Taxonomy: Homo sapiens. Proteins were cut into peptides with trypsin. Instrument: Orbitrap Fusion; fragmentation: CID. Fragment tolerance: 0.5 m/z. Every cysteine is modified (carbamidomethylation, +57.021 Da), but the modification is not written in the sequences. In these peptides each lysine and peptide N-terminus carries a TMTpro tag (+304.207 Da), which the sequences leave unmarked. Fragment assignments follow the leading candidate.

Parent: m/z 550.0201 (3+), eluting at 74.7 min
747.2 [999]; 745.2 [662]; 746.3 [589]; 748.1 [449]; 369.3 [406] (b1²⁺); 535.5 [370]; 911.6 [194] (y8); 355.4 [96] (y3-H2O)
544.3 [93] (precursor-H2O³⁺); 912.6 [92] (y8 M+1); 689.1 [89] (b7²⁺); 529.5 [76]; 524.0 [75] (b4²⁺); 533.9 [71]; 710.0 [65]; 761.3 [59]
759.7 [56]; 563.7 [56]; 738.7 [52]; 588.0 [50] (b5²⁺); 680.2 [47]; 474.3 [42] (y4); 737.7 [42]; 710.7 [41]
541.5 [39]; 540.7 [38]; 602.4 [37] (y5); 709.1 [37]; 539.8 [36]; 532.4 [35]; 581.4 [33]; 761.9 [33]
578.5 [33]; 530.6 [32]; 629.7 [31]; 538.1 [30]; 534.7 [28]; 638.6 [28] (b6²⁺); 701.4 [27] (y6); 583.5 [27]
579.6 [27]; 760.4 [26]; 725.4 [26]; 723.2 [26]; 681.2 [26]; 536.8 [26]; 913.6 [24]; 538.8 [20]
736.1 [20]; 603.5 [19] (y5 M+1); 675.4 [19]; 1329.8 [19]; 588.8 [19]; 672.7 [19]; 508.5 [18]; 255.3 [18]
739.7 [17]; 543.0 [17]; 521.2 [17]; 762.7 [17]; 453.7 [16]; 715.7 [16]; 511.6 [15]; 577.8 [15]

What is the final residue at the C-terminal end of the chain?
Arginine (R).

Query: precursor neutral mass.
It is 1647.038 Da, since (m/z − 1.00728) × 3 gives that value.

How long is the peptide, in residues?
It contains 9 residues.

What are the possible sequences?
KPLVQTTPR
Confidence: confident, 99%
Other contenders: none

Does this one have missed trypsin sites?
No missed cleavages.